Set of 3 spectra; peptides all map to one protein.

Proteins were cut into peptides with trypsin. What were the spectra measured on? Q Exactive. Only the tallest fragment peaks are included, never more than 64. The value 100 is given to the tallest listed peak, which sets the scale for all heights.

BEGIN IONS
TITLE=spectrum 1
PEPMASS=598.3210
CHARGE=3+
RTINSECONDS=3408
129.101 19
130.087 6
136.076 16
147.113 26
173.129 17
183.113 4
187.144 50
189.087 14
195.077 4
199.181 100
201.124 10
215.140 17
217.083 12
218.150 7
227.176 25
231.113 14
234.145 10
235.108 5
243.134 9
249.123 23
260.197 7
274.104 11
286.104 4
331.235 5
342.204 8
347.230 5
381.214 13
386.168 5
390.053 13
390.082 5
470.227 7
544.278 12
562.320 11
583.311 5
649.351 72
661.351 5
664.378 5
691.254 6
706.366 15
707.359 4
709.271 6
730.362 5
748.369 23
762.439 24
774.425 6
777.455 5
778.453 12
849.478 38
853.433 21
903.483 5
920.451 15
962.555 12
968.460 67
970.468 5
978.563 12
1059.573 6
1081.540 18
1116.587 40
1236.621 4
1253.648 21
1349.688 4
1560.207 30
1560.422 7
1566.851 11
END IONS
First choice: TLSGEIETLSISSQTVK, very strong
Fragment matches:
129.10	y1-H2O
130.09	y1-NH3
147.11	y1
187.14	a2
215.14	b2
274.10	int SGE
347.23	y3
470.23	b5-H2O
562.32	y5
583.31	b6-H2O
649.35	y6
730.36	b7
762.44	y7
849.48	y8
962.56	y9
Likely interfering peptide: IILLSHGGVEINSEIAK [z=3] - y2 218.15, b2 227.18, y3 331.24, y6 661.35, y8 903.48, y10 1059.57, y11 1116.59, y12 1253.65, y15 1566.85

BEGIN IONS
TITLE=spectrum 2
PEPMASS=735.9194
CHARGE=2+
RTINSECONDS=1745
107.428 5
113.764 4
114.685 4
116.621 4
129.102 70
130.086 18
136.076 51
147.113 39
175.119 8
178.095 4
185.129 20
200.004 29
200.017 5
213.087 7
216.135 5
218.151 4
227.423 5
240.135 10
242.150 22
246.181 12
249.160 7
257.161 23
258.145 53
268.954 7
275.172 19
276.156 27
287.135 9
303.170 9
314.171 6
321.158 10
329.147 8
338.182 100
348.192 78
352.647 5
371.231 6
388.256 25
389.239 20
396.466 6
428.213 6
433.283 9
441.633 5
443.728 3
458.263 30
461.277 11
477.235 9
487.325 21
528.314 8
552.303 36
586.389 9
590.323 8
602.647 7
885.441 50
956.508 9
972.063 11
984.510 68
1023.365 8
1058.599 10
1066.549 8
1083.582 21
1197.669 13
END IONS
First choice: KSQALQNDVVLQK, very strong
Fragment matches:
129.10	y1-H2O
130.09	y1-NH3
147.11	y1
216.14	b2
257.16	y2-H2O
258.15	y2-NH3
275.17	y2
287.14	int SQA
314.17	int DVV
329.15	int NDV
371.23	y3-NH3
388.26	y3
428.21	int NDVV
487.33	y4
528.31	b5
586.39	y5
590.32	b11-NH3^2+
885.44	b8
984.51	b9
1066.55	b10-NH3
1083.58	b10

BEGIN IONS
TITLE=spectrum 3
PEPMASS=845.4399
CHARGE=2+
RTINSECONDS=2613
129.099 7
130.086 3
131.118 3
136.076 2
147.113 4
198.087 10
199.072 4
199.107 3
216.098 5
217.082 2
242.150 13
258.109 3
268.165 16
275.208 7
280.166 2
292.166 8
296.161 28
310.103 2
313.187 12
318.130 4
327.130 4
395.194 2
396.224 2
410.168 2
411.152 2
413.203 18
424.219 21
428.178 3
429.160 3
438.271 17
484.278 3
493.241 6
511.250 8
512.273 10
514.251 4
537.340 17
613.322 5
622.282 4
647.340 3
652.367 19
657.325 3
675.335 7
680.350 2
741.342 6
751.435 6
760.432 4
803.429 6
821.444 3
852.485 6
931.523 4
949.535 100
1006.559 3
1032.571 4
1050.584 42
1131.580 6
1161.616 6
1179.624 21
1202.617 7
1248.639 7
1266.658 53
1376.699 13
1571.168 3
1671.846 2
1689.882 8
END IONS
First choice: [Gln->pyro-Glu]-QAIQSETPTVDVYKK, very strong
Fragment matches:
130.09	y1-NH3
136.08	imm Y
147.11	y1
198.09	int QS-H2O
199.07	int SE-H2O
199.11	int TP
216.10	int QS
217.08	int SE
242.15	int IQ
268.17	a3
275.21	y2
292.17	int YK
296.16	b3
313.19	int AIQ
318.13	int SET
396.22	a4
413.20	int PTVD
424.22	b4
438.27	y3
493.24	b5-H2O
511.25	b5
512.27	int PTVDV
537.34	y4
622.28	b6-H2O
652.37	y5
675.34	int PTVDVY
741.34	b7
751.44	y6
852.49	y7
931.52	y8-H2O
949.54	y8
1032.57	y9-H2O
1050.58	y9
1161.62	y10-H2O
1179.62	y10
1248.64	y11-H2O
1266.66	y11
1376.70	y12-H2O

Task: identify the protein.
Cache domain protein (TPHV1_210084, A0A0B7GYV9, Treponema phagedenis).

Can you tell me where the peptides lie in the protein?
KSQALQNDVVLQK (122-134), QAIQSETPTVDVYKK (268-282), TLSGEIETLSISSQTVK (591-607).

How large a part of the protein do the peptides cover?
6% (45 of 727 residues).